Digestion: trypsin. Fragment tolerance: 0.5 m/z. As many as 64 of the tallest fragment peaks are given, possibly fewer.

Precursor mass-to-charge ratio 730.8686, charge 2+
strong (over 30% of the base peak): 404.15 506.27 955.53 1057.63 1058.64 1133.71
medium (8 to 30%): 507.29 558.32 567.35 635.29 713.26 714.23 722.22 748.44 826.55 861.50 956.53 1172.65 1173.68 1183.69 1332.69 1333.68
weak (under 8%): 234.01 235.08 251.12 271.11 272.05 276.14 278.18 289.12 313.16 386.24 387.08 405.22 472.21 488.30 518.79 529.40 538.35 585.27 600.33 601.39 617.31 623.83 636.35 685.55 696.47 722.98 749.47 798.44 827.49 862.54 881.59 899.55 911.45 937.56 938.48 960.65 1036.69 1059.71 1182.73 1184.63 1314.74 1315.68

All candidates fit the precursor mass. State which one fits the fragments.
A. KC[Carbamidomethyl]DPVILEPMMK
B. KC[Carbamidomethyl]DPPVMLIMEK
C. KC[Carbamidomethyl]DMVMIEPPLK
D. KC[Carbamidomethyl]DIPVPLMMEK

Selected: A, KC[Carbamidomethyl]DPVILEPMMK.

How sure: 99%
Fragment annotation:
1057.63 y9
506.27 y4
1058.64 y9 isotope
955.53 b8
404.15 b3
1332.69 y11
1172.65 y10
722.22 prec-H2O++
713.26 b6
1333.68 y11 isotope
748.44 y6
1183.69 b10
861.50 y7
635.29 y5
1173.68 y10 isotope
714.23 b6 isotope
826.55 b7
956.53 b8 isotope
507.29 y4 isotope
387.08 b3-NH3
617.31 y5-H2O
827.49 b7 isotope
749.47 y6 isotope
529.40 y9++
862.54 y7 isotope
600.33 b5
278.18 y2
1184.63 b10 isotope
405.22 b3 isotope
938.48 b8-NH3
696.47 b6-NH3
636.35 y5 isotope
289.12 b2
960.65 y8
488.30 y4-H2O
271.11 b2-H2O
937.56 b8-H2O
386.24 b3-H2O